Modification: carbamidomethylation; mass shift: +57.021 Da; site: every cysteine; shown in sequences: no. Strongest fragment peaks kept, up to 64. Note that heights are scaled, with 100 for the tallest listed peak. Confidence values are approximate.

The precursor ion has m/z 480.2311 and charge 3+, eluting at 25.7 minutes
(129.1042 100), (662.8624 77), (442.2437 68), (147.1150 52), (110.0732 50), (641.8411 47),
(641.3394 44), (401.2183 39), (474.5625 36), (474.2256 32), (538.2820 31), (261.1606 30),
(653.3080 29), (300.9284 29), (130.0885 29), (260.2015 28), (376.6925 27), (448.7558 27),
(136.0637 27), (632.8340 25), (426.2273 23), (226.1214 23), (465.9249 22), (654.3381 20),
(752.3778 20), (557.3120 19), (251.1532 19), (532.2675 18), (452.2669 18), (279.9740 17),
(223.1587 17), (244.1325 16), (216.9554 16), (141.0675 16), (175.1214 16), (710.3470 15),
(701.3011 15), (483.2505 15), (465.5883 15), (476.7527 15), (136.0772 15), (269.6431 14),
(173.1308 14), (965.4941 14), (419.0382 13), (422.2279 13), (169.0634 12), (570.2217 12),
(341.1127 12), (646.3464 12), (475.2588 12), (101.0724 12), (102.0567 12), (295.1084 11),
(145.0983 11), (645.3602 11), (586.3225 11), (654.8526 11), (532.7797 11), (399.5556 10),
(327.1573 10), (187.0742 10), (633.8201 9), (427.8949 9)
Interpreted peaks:
mz,ion
110.07,imm(H)
401.22,y3
474.56,precursor-H2O^3+ isotope
474.23,precursor-H2O^3+
538.28,y4
653.31,y5
376.69,y6^2+
426.23,y7^2+
752.38,y6
532.27,y9-H2O^2+
175.12,y1
476.75,y8^2+
269.64,y4^2+
169.06,b2-NH3
570.22,b6-H2O
341.11,b4-NH3
101.07,a1
102.06,imm(E)
327.16,y5^2+
Best match: QGGDETVVDHPER (99%)
Bond coverage: 7 of 12; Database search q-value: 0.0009; Peptide ends: one end was not made by the enzyme; Order not shown by the fragments: Q1-E5, P11-E12

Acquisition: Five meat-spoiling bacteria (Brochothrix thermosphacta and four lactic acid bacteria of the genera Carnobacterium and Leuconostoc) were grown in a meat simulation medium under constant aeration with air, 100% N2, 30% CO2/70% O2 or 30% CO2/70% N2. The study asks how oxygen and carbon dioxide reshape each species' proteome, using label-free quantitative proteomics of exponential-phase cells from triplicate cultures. The sample: material: bacterial cells; medium: meat simulation medium; time: exponential growth phase. Protein digestion was performed with trypsin. How were the spectra acquired? On Q Exactive HF-X, using HCD.